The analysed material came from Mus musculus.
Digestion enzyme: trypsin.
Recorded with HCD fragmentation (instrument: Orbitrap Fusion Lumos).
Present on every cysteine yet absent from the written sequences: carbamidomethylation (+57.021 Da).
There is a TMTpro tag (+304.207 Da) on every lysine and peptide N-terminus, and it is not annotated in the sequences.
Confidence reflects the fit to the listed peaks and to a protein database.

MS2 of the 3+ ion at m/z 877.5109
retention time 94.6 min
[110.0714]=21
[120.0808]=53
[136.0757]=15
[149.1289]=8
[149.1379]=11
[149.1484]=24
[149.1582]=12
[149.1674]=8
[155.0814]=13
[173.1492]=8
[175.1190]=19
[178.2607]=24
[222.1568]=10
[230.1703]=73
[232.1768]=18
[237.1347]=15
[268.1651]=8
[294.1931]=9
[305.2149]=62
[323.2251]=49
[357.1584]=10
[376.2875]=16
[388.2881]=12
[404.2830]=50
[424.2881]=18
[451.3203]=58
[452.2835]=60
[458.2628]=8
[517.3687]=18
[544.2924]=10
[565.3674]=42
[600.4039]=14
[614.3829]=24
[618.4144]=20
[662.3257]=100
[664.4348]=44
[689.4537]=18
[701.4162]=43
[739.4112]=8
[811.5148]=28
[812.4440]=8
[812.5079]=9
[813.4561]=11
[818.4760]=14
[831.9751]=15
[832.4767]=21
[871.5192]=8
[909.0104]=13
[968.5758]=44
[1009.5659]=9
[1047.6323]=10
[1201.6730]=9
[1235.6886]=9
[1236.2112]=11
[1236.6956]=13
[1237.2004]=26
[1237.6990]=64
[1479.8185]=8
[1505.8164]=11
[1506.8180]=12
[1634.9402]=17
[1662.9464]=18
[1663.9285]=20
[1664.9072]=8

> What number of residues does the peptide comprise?
The peptide has 17 residues.

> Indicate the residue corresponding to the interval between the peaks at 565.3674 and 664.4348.
gap=99.0674; residue=valine (V); residue mass=99.0684

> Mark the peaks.
Imm-F at 120.0808, Imm-Y at 136.0757, int PGI at 268.1651, tag ion at 305.2149, int PVC at 357.1584, a1 at 424.2881, y1 at 451.3203, b1 at 452.2835, b2 at 565.3674, y2 at 614.3829, b3 at 664.4348, y3 at 701.4162, b11++ at 831.9751, b11++ 13C at 832.4767, y5 at 871.5192, b13++ at 909.0104, y6 at 968.5758, b6-NH3 at 1047.6323, a11 at 1634.9402, b11 at 1662.9464

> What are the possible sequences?
- FLVFPRPVCLEPGISYK (secure)

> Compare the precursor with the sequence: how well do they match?
The calculated value is m/z 877.5057, and the resulting error is +6.0 ppm.

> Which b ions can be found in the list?
b1, b2, b3, b11 and b13.